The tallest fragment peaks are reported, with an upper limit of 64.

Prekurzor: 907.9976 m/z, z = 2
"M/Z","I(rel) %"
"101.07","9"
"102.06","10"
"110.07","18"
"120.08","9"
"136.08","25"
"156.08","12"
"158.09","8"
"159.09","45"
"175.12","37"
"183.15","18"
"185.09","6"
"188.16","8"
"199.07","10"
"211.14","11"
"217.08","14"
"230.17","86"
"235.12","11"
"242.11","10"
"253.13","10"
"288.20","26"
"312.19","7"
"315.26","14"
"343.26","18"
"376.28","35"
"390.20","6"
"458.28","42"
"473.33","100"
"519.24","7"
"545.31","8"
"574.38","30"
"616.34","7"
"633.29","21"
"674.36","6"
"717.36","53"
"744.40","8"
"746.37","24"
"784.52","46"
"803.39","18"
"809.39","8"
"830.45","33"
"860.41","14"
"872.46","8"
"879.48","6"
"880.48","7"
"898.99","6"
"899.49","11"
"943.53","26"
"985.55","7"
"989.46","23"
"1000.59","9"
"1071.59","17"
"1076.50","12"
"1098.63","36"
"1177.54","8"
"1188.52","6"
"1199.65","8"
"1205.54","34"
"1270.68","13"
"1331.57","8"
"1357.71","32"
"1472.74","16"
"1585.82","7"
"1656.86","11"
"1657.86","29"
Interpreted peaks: 175.12 y1; 288.20 y2; 616.34 y5; 744.40 y6; 872.46 y7; 985.55 y8; 1098.63 y9; 1357.71 y12; 1472.74 y13; 343.26 b1; 458.28 b2; 545.31 b3; 717.36 b5; 830.45 b6; 943.53 b7; 1071.59 b8; 1199.65 b9; 1270.68 b10; 158.09 y1-NH3; 315.26 a1; 898.99 p-H2O++; 899.49 p-NH3++; 101.07 imm(Q); 102.06 imm(E); 230.17 cleaved tag
Likeliest peptide: [+229.1629]-LDSGDLLQQAQEIR [0.99]
Formula: C74[13C]4H132N21[15N]O27
Error: +3.8 ppm
Intensity explained: 44%
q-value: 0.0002
Protein match: Nicotinate phosphoribosyltransferase (NAPRT, Q6XQN6)
Protein's organism: Homo sapiens
Precursor neutral mass: 1813.981 Da

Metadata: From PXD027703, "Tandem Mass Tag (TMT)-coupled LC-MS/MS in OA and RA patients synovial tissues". The biological source of the sample is Homo sapiens. Proteolysis was carried out with trypsin. Spectra from Q Exactive, fragmentation method HCD.